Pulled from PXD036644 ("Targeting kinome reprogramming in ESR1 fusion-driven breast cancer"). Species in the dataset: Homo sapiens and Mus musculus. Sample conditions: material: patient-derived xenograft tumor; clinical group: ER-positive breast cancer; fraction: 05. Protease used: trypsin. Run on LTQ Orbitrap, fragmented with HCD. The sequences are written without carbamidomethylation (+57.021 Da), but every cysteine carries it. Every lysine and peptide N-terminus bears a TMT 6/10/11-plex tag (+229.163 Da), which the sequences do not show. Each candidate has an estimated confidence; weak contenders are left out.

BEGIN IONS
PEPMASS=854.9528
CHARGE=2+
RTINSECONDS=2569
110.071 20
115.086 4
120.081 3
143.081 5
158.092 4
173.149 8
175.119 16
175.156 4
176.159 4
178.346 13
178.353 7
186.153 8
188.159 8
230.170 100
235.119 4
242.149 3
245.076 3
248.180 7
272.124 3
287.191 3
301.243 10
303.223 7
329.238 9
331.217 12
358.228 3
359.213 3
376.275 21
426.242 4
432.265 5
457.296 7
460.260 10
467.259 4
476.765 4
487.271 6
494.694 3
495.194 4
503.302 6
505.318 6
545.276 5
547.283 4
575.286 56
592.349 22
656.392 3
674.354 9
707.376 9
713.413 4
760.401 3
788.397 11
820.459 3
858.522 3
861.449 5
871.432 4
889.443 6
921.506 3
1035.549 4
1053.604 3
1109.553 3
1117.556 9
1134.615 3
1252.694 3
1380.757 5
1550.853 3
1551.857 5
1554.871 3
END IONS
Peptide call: TEDVNTLDSEK
ID confidence: 99%
Lower-ranked matches: none close
Chemical formula: C66[13C]8H123N15[15N]2O28
Theoretical neutral mass: 1707.8933 Da
Error: -1.3 ppm
Explained intensity: 57%
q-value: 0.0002
From protein: Serine/threonine-protein phosphatase 6 regulatory ankyrin repeat subunit B (ANKRD44, Q8N8A2)
Protein's organism: Homo sapiens
Measured neutral mass: 1707.891 Da
Order not shown by the fragments: none
Peak annotations: cleaved tag at 230.170; b3 at 575.286; y3 at 592.349; y1 at 376.275; b1 at 331.217; b5 at 788.397; b2 at 460.260; b8 at 1117.556; y4 at 707.376; b4 at 674.354; a1 at 303.223; b6 at 889.443; y2 at 505.318; a2 at 432.265; a6 at 861.449; y7 at 1035.549; b6-H2O at 871.432; y5 at 820.459; y6 at 921.506; y8 at 1134.615; a5 at 760.401